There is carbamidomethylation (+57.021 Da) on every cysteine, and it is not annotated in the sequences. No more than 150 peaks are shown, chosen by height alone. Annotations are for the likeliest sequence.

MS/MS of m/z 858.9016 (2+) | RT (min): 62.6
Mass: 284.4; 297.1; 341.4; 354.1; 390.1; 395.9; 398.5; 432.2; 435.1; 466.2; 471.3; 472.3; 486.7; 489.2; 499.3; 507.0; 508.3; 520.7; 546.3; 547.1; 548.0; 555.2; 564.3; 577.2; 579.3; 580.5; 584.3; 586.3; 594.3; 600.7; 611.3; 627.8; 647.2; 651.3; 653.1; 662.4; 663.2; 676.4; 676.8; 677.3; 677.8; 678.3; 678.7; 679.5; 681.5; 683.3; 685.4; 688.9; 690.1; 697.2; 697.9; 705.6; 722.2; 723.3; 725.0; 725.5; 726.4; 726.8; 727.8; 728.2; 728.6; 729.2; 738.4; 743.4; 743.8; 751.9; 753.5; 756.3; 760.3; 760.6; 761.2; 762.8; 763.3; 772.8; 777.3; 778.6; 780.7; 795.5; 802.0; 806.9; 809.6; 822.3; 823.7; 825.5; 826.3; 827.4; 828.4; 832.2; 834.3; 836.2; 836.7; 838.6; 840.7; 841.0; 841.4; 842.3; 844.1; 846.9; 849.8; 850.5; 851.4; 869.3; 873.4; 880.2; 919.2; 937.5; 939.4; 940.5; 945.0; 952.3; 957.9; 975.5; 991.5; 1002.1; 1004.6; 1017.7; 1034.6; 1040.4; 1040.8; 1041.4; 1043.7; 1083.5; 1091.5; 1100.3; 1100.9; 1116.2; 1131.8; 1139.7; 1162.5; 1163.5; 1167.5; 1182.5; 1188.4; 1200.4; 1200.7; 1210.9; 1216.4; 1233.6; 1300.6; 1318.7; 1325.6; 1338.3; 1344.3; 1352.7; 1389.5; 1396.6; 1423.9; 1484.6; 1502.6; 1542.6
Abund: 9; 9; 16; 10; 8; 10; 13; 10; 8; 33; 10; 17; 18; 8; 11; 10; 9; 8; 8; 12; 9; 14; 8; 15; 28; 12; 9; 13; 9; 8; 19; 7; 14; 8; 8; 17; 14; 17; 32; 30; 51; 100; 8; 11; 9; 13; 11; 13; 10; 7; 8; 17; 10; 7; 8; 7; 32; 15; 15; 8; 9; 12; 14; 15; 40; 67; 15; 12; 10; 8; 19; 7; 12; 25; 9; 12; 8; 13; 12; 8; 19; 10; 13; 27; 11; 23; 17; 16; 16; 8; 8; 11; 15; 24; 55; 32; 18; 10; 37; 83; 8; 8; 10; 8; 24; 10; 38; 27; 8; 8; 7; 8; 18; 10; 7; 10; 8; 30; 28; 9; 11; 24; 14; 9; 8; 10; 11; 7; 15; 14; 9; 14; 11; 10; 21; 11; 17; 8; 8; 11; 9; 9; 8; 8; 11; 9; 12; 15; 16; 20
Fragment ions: 466.2 y3, 489.2 a6, 499.3 b6-H2O, 579.3 y4, 580.5 y4+i, 651.3 y10(2+), 677.3 b7, 726.4 y5, 751.9 y13(2+), 760.3 b8-H2O, 825.5 y6, 826.3 y6+i, 849.8 precursor-H2O(2+), 939.4 y7, 940.5 y7+i, 991.5 b10, 1040.4 y8, 1233.6 b12-H2O, 1396.6 b13-H2O, 1502.6 y13, 1542.6 b14
Call: TLGGSTCTNVM(ox)LYQR
Reliability: 99%
Precursor mass error: -4.9 ppm; Matched intensity: 21%; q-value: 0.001; Protein match: Glucose-methanol-choline oxidoreductase N-terminal domain-containing protein (AB1Y20_016474, A0AB34IGA6); Protein's organism: Prymnesium parvum

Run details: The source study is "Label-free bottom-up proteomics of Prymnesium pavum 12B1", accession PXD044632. This one is from Prymnesium parvum. The sample: strain: 12B1; material: lyophilized cell pellet; extract: tryptic peptides (urea/SDS lysate). Enzymatic digestion was performed using trypsin. Setup: Orbitrap Fusion, CID. Low-resolution MS/MS; allow 0.5 m/z on fragment masses.